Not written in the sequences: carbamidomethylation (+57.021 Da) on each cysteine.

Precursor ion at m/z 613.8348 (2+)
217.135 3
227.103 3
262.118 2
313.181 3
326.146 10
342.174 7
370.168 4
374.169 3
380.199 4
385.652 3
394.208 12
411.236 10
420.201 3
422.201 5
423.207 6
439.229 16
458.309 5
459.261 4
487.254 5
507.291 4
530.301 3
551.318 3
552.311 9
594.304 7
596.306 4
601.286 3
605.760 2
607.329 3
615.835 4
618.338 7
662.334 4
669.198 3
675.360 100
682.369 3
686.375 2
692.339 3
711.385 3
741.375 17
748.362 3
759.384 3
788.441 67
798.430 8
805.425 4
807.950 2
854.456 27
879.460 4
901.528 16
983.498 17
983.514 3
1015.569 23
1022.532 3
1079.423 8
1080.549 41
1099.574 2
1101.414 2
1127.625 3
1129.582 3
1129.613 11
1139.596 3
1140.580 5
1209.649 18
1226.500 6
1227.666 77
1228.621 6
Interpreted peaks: y4 at 458.309, y5 at 618.338, y6 at 675.360, y7 at 788.441, y8 at 901.528, y9 at 1015.569, y10 at 1129.613, b3 at 326.146, b4 at 439.229, b5 at 552.311, b4-NH3 at 422.201, a4 at 411.236, int NNL at 342.174
ID: PNNLIGCIIGR (99%)
Share of listed intensity explained: 44%; Cleavages seen: 7 of 10; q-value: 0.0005; From protein: Poly(rC)-binding protein 1 (Pcbp1, P60335); Location: 287-297; Protein's organism: Mus musculus; Neutral mass: 1225.655 Da; Specificity: one end was not made by the enzyme

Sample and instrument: organism=Mus musculus. Experimental condition: treatment: proximity-dependent biotinylation of Lima1 interactors; extract: anti-biotin antibody enrichment of biotinylated peptides. Protein digestion was performed with trypsin. The peptides were measured on timsTOF Pro. Fragment peaks have been charge-reduced to 1+ wherever their charge could be determined.